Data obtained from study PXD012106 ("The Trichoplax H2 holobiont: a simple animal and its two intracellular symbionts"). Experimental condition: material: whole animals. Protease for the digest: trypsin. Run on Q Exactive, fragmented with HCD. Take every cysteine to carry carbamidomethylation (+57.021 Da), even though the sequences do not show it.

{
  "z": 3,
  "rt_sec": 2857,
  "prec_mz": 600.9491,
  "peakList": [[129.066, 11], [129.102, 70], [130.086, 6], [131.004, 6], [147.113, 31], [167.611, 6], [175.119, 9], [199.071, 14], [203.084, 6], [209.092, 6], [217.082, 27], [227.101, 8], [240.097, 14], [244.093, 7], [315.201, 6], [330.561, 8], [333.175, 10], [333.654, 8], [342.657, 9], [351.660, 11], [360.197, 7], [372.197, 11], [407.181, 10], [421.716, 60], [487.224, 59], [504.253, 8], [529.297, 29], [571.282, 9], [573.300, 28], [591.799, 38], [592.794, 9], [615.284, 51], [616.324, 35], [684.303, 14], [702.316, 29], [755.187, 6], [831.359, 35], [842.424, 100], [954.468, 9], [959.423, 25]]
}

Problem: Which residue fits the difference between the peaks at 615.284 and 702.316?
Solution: The two peaks differ by 87.032; this matches serine (S), residue mass 87.032.

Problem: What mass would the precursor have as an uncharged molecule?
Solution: 1799.825 Da. Working: subtract the proton mass 1.00728 from the m/z, then multiply by 3.

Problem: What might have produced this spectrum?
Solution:
  RSGADQSEQPESPVGEK, probability 0.99

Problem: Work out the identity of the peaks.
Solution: internal GA 129.066 | y1-H2O 129.102 | y1-NH3 130.086 | y1 147.113 | internal SE-H2O 199.071 | internal PE-H2O 209.092 | internal SE 217.082 | internal PE 227.101 | internal DQ 244.093 | y3 333.175 | b7-H2O^2 342.657 | b7^2 351.660 | b4 372.197 | b8-H2O^2 407.181 | y8^2 421.716 | b5 487.224 | y5 529.297 | b6 615.284 | y6 616.324 | b7-H2O 684.303 | b7 702.316 | b8 831.359 | y8 842.424 | b9 959.423